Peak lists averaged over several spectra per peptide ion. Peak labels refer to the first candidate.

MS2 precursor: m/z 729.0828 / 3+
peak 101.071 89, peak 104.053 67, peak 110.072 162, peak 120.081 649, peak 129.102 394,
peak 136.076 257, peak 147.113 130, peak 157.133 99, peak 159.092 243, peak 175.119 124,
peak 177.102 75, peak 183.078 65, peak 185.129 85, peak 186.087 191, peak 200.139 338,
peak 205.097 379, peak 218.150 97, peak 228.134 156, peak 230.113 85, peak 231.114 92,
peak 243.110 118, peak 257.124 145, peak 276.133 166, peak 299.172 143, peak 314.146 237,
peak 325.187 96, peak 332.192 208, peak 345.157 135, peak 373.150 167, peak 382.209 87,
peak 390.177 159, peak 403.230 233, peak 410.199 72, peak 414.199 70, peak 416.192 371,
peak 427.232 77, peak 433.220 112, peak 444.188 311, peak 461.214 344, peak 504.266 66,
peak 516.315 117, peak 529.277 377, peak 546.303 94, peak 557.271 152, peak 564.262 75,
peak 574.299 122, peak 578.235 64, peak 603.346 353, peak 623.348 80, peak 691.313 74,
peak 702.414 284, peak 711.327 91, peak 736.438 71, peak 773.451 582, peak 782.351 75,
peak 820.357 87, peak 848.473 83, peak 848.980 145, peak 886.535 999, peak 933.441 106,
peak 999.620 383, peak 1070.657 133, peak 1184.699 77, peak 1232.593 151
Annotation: none
First choice: unidentified

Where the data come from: Material from Escherichia coli was analysed. Ion dissociation was performed by HCD.